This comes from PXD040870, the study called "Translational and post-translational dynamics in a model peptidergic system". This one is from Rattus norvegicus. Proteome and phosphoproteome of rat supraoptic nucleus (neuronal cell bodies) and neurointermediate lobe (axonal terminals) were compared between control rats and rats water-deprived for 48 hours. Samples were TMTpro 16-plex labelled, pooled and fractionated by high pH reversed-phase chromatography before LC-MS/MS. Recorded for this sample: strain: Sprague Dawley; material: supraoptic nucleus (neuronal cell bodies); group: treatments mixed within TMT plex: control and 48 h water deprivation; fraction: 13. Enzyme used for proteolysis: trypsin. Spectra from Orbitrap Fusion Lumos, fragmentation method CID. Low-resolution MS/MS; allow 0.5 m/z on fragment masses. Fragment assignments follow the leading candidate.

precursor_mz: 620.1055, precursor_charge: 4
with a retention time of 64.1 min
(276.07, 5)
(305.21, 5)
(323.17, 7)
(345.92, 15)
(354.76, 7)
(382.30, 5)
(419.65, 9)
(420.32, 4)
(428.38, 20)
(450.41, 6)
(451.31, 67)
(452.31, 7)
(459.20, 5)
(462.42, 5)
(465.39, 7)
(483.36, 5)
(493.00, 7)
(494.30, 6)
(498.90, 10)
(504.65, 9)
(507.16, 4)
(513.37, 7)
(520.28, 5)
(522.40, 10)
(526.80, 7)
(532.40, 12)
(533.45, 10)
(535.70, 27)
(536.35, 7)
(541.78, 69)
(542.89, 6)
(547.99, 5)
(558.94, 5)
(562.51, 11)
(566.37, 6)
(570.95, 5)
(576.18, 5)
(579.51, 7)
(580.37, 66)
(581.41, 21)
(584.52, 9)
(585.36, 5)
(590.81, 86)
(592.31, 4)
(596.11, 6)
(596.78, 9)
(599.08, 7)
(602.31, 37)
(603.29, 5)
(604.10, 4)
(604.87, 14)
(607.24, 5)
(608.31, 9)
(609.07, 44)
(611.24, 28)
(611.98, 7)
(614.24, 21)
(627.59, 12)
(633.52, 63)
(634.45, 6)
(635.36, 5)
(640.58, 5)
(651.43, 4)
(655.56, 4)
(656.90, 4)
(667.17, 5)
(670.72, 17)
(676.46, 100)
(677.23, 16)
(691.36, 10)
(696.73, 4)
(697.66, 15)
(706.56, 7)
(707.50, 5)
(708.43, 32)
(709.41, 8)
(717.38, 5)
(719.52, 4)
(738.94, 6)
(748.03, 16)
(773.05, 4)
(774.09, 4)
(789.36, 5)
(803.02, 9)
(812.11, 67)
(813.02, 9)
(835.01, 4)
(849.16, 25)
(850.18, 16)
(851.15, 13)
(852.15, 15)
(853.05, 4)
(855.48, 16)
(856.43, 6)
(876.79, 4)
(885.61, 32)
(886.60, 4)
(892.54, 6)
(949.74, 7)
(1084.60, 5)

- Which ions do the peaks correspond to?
  451.31: y1; 580.37: y2; 708.43: y3; 855.48: y4; 428.38: y4²⁺; 1084.60: y6; 697.66: b6²⁺; 748.03: b7²⁺; 812.11: b8²⁺; 541.78: b8³⁺; 885.61: b9²⁺; 633.52: b10³⁺; 676.46: b11³⁺; 691.36: y3-NH3; 803.02: b8-H2O²⁺; 590.81: b9³⁺ or y7-H2O²⁺; 452.31: y1 isotope; 581.41: y2 isotope; 709.41: y3 isotope; 856.43: y4 isotope

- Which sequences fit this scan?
  [TMTpro]-K[TMTpro]LHEYNTQFQEK[TMTpro] [firm]

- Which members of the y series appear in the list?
  y1, y2, y3, y4 and y6.

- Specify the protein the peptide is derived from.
  Phosphatidylinositol 3-kinase regulatory subunit alpha (Pik3r1, Q63787), residues 448 to 459 (not unique: other genes encoding it, 1).